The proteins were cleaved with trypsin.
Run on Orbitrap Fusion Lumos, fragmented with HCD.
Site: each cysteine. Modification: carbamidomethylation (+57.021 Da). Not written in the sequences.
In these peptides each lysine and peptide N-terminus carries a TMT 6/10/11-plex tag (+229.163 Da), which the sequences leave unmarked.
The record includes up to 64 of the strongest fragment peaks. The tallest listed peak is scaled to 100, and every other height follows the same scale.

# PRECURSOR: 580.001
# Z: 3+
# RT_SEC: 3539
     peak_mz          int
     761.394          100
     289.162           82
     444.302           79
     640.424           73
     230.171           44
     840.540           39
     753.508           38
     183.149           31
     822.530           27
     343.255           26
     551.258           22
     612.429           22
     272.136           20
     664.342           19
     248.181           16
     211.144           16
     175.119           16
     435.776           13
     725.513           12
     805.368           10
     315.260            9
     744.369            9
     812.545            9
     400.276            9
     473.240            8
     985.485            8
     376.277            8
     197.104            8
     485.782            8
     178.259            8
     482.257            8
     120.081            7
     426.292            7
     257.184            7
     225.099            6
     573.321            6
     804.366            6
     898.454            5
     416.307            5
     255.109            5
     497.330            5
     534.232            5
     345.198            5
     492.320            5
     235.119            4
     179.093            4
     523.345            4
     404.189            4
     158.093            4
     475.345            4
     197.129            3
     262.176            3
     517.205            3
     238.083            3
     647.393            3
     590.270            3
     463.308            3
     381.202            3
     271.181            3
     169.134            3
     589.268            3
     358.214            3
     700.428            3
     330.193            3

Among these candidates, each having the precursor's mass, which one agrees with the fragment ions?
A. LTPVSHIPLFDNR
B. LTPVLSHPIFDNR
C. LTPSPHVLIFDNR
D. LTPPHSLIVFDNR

Choice B (LTPVLSHPIFDNR).

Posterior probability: 0.99
Ion assignments:
* 761.394 = y(6)
* 289.162 = y(2)
* 444.302 = b(2)
* 640.424 = b(4)
* 230.171 = tag ion
* 840.540 = b(6)
* 753.508 = b(5)
* 183.149 = PI-28 internal
* 822.530 = b(6)-18
* 343.255 = b(1)
* 551.258 = y(4)
* 612.429 = a(4)
* 272.136 = y(2)-17
* 664.342 = y(5)
* 211.144 = PI internal
* 175.119 = y(1)
* 725.513 = a(5)
* 315.260 = a(1)
* 744.369 = y(6)-17
* 812.545 = a(6)
* 473.240 = PIFD internal
* 985.485 = y(8)
* 197.104 = SH-28 internal
* 120.081 = immonium F
* 426.292 = b(2)-18
* 225.099 = SH internal
* 898.454 = y(7)
* 416.307 = a(2)
* 534.232 = y(4)-17
* 235.119 = HP internal
* 523.345 = b(3)-18
* 404.189 = y(3)
* 158.093 = y(1)-17
* 197.129 = PV internal
* 381.202 = y(6)^2+
* 169.134 = PV-28 internal
* 358.214 = PIF internal